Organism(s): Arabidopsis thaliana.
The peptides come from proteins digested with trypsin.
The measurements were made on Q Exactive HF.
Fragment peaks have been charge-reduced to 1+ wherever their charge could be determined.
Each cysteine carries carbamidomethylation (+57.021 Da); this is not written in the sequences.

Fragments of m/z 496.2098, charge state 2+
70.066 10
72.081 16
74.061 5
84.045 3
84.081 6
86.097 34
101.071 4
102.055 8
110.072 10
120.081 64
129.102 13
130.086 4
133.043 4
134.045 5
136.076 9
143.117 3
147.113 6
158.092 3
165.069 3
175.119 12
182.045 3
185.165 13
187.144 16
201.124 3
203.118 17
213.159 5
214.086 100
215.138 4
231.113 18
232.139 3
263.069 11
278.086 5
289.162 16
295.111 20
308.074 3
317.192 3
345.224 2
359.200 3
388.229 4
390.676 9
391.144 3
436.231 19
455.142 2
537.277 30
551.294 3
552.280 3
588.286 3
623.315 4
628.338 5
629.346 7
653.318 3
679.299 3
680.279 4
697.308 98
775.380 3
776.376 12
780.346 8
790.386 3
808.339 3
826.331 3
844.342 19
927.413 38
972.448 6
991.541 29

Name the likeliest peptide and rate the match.
* FM(+15.99)CTFGGR, 0.99

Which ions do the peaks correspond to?
74.061  imm. T
120.081  imm. F
133.043  imm. C(cam)
158.092  y(1)-NH3
175.119  y(1)
231.113  b(2)-CH4SO
232.139  y(2)
289.162  y(3)
295.111  b(2)
391.144  b(3)-CH4SO
436.231  y(4)
455.142  b(3)
537.277  y(5)
679.299  y(6)-H2O
680.279  y(6)-NH3
697.308  y(6)
780.346  y(7)-CH4SO
826.331  y(7)-H2O
844.342  y(7)

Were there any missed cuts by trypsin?
There are none.

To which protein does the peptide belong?
AT4g05150/C17L7_70 (At4g05150, Q940N7), residues 61 to 68; number of other genes with the same peptide: 3.